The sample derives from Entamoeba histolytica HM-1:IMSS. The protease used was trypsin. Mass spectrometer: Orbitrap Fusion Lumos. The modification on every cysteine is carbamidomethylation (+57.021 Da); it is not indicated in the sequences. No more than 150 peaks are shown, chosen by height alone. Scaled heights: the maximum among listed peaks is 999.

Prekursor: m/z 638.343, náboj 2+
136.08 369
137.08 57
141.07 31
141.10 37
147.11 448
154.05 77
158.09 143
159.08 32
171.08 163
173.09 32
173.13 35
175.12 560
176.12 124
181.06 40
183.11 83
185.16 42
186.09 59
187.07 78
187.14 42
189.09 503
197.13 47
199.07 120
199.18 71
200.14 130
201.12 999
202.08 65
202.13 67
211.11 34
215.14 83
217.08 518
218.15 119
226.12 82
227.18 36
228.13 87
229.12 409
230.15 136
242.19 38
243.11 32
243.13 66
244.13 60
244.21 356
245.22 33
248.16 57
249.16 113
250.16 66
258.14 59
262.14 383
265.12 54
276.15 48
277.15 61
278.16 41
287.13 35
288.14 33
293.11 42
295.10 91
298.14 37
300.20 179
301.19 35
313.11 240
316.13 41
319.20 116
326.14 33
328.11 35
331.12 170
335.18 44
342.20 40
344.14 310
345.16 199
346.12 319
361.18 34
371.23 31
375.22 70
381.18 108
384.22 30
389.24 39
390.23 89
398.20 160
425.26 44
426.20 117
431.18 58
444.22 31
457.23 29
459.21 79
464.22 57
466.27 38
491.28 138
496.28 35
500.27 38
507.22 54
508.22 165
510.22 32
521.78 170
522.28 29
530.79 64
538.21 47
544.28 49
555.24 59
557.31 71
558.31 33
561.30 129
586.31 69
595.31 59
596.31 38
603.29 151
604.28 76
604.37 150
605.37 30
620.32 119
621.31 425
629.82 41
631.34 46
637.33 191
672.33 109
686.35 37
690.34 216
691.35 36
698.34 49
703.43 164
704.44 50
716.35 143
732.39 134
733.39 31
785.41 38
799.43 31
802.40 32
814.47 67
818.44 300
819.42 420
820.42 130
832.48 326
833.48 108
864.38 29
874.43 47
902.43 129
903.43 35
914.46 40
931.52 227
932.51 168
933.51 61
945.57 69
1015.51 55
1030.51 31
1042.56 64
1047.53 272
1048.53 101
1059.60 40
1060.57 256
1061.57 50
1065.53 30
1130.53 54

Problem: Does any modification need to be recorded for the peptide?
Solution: None.

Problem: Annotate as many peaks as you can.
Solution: 218.15 [y2]; 319.20 [y3]; 390.23 [y4]; 491.28 [y5]; 604.37 [y6]; 703.43 [y7]; 832.48 [y8]; 945.57 [y9]; 1059.60 [y10]; 217.08 [b2]; 331.12 [b3]; 200.14 [y2-H2O]; 201.12 [y2-NH3]; 301.19 [y3-H2O]; 814.47 [y8-H2O]; 199.07 [b2-H2O]; 313.11 [b3-H2O]; 426.20 [b4-H2O]; 555.24 [b5-H2O]; 189.09 [a2]; 342.20 [IEV internal]; 202.13 [y2-NH3 isotope]; 605.37 [y6 isotope]; 704.44 [y7 isotope]; 833.48 [y8 isotope]

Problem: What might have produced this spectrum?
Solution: ESNIEVLTATKA
Chance of being right: 99%
Probable second peptide in the scan: SEELKEWIDK (2+, m/z 638.83): 147.11 [y1]; 262.14 [y2]; 346.12 [b3]; 375.22 [y3]; 459.21 [b4]; 561.30 [y4]; 690.34 [y5]; 716.35 [b6]; 818.44 [y6]; 902.43 [b7]; 931.52 [y7]; 1015.51 [b8]; 1060.57 [y8]; 1130.53 [b9]